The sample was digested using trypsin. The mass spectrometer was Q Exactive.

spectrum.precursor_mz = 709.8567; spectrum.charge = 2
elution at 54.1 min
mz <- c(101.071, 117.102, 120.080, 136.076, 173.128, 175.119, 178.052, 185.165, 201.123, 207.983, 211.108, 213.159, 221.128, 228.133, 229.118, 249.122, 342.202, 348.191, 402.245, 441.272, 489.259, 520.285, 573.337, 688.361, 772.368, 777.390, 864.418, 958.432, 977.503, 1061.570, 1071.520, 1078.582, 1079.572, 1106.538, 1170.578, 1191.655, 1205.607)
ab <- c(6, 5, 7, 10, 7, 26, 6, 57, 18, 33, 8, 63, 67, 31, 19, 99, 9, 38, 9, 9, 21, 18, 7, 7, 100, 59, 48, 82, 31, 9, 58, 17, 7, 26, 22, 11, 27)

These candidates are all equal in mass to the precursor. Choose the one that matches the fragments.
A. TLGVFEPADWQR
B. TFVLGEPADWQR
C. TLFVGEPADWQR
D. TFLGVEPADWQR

B.

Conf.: 99%
Assignments: 175.119 (y1), 489.259 (y3), 772.368 (y6), 958.432 (y8), 1071.520 (y9), 1170.578 (y10), 249.122 (b2), 348.191 (b3), 221.128 (a2), 185.165 (VL-28 internal), 213.159 (VL internal), 101.071 (imm. Q), 120.080 (imm. F)